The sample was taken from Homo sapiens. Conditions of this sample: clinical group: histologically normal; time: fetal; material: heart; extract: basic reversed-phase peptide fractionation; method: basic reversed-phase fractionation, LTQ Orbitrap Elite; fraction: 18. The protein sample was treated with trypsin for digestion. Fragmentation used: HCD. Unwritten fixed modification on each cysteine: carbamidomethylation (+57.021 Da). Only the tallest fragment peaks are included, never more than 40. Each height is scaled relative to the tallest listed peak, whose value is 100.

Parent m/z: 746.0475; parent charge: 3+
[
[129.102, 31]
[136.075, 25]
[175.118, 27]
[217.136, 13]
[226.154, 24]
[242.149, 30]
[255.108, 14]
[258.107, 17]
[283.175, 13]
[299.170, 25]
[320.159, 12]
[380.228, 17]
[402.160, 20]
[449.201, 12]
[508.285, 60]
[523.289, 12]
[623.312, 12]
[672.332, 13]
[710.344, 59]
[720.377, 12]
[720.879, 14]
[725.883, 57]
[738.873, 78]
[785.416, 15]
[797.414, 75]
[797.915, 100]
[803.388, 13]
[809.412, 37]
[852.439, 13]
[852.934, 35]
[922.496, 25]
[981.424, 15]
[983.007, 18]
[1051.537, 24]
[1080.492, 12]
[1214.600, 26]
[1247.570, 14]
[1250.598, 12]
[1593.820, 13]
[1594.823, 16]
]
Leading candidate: GSQELQPGPKYELVSDGLYR 99%
Chemical formula: C99H154N26O33; Calculated monoisotopic mass: 2235.1172 Da; Precursor error: +1.6 ppm; Residues whose order the peaks leave open: G1-E4, L5-Q6, P7-G8, P9-K10, G17-Y19
Peak annotations:
136.075  Imm-Y
175.118  y1
226.154  int. PK
242.149  int. LQ
255.108  b3-H2O
258.107  int. QE
283.175  int. GPK
380.228  int. PGPK
402.160  b4
449.201  int. DGLY
508.285  y4
623.312  y5
672.332  int. PGPKYE
710.344  y6
720.377  y12^2
720.879  y12^2 M+1
797.414  y14^2
797.915  y14^2 M+1
809.412  y7
852.439  y15-H2O^2
852.934  y15-NH3^2
922.496  y8
1051.537  y9
1214.600  y10
1593.820  y14
1594.823  y14 M+1